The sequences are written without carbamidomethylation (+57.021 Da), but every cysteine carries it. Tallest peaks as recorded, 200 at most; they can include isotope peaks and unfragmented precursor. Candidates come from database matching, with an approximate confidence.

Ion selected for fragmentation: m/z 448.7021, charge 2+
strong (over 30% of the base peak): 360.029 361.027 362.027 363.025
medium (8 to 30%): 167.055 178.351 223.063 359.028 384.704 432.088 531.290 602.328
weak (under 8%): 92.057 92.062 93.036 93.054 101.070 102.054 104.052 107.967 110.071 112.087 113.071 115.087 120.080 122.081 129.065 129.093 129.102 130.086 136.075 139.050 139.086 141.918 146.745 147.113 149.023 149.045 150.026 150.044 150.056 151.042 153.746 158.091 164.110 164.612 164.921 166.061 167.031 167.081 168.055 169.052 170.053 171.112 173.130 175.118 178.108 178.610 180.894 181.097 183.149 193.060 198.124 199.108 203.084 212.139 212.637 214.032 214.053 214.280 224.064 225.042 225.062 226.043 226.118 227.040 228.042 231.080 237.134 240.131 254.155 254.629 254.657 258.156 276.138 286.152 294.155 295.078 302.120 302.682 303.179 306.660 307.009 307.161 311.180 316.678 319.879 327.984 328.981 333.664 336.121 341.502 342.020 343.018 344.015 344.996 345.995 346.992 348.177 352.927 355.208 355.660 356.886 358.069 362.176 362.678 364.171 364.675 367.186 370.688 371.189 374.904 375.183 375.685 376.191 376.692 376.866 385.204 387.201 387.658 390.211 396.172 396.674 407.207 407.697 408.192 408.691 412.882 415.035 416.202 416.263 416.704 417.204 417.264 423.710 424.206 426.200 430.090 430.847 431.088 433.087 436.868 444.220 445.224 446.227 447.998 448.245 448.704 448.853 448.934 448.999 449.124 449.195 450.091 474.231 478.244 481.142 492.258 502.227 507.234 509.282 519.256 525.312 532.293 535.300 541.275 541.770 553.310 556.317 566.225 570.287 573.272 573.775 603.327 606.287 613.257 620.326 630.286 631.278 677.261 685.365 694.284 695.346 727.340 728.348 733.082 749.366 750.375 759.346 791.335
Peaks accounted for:
- imm(Q), 101.070
- imm(M), 104.052
- imm(R-NH3), 112.087
- y1-NH3, 158.091
- y1, 175.118
- b2-CH4SO, 231.080
- y2-NH3, 286.152
- b2, 295.078
- b3-CH4SO, 302.120
- y2, 303.179
- y6^2, 375.183
- y6^2 isotope, 375.685
- y3, 416.263
- precursor-CH4SO^2, 416.704
- precursor-CH4SO^2 isotope, 417.204
- y3 isotope, 417.264
- precursor^2, 448.704
- b4, 481.142
- y4, 531.290
- y4 isotope, 532.293
- y5, 602.328
- y5 isotope, 603.327
- y6-CH4SO, 685.365
- y6, 749.366
- y6 isotope, 750.375
Plausible peptides:
1. M[+15.9949]M[+15.9949]ADIQR	very likely
Molecular formula: C34H61N11O13S2
Mass error: +0.5 ppm
Residues the ladder does not order: none

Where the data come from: The sample was sourced from Arabidopsis thaliana. Total protein from 11-day-old whole seedlings, chloroform-methanol precipitation, urea lysis, DTT/iodoacetamide, overnight tryptic digestion, C18 desalting; label-free LC-MS/MS on an Orbitrap Fusion Lumos. Protease used: trypsin. Acquisition: HCD on Orbitrap Fusion Lumos.